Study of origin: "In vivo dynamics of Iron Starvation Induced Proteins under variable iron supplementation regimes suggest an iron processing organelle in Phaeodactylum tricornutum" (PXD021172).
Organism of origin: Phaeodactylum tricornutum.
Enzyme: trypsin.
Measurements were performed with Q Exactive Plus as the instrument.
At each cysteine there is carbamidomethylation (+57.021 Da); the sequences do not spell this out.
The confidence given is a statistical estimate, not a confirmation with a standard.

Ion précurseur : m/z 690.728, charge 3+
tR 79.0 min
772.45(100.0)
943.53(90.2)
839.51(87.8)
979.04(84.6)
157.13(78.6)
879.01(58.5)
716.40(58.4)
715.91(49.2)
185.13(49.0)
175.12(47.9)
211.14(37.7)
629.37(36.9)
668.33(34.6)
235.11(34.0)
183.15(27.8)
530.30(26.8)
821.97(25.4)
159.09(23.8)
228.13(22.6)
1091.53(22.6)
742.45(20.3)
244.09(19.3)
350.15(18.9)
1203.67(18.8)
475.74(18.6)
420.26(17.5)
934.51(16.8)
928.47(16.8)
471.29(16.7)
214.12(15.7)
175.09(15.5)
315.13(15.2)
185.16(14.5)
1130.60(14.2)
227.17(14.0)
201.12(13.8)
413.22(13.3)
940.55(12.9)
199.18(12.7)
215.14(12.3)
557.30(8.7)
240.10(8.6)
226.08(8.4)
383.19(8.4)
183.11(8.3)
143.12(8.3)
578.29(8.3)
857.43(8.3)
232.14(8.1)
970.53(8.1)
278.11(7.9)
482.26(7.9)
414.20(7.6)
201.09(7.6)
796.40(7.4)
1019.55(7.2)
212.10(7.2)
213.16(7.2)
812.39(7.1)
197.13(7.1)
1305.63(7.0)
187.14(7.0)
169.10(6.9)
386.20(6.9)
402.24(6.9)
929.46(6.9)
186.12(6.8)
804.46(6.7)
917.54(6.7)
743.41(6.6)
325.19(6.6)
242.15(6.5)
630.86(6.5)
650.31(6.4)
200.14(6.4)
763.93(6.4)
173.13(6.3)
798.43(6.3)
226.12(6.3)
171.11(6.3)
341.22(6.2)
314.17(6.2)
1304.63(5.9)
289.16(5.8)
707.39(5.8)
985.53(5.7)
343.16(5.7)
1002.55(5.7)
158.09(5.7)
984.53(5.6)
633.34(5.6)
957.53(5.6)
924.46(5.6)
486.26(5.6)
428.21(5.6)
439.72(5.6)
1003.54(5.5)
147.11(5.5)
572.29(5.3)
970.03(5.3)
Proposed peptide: not identified